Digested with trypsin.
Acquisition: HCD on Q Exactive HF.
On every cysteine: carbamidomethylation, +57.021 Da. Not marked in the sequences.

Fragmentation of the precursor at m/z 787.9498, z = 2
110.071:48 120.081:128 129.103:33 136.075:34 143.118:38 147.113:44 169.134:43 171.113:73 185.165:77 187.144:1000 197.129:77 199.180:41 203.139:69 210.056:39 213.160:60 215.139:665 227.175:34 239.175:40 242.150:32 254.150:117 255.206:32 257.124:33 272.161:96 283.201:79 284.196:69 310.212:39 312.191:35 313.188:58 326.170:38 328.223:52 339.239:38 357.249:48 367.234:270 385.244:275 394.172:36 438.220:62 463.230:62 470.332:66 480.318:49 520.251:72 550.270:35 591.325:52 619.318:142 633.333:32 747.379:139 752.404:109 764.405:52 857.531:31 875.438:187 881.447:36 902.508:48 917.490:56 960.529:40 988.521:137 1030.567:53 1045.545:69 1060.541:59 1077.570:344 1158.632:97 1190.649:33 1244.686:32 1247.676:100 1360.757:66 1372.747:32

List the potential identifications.
TIIGLPVEHGVQQLA
Match probability: 0.99

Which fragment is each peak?
a2: 187.144
b2: 215.139
y10: 1077.570
b4: 385.244
b4-H2O: 367.234
internal PVEHGV: 619.318
y7: 752.404
y12: 1247.676
b2-H2O: 197.129
internal IG: 171.113
internal PVEHG: 520.251
internal IIG: 284.196
y2: 203.139
y13: 1360.757
internal PVEH: 463.230
y10-NH3: 1060.541
y3-H2O: 313.188
b3: 328.223
b5-H2O: 480.318
a4: 357.249
Imm-H: 110.071
internal II-CO: 199.180
b3-H2O: 310.212
internal IG-CO: 143.118
internal PVE: 326.170
y8: 881.447
internal II: 227.175
internal QQ: 257.124
y11: 1190.649
internal QL: 242.150
b13: 1372.747

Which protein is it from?
Uterine Lumin Expressed/locailized (ule-3, Q18947, Caenorhabditis elegans), residues 175 to 189.

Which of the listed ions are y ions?
y2, y7, y8, y10, y11, y12 and y13.